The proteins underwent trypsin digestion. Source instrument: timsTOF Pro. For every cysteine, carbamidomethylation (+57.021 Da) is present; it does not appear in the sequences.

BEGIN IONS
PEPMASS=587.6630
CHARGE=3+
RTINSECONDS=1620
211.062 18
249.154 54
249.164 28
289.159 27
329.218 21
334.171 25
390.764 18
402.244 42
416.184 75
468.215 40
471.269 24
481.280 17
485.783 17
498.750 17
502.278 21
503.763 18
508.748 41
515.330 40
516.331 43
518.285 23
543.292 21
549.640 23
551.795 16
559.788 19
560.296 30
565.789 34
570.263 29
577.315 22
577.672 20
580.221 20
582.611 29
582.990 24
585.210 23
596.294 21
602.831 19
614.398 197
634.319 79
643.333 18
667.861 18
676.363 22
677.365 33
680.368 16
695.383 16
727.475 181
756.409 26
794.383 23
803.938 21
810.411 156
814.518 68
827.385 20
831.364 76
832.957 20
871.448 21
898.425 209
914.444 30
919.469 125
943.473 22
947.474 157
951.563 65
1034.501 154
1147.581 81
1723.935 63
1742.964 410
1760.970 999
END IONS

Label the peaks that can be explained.
289.16 [y2]; 402.24 [y3]; 515.33 [y4]; 614.40 [y5]; 727.48 [y6]; 814.52 [y7]; 951.56 [y8]; 676.36 [y12^2]; 695.38 [b7]; 810.41 [b8]; 947.47 [b9]; 1034.50 [b10]; 1147.58 [b11]; 680.37 [b13^2]; 667.86 [y12-NH3^2]; 577.32 [b6-NH3]; 677.37 [b7-H2O]; 508.75 [b10-H2O^2]; 565.79 [b11-NH3^2]; 919.47 [a9]; 1760.97 [parent]

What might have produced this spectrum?
VGPRPSTDHSLVLLNR
Posterior probability: 99%
Alternatives: none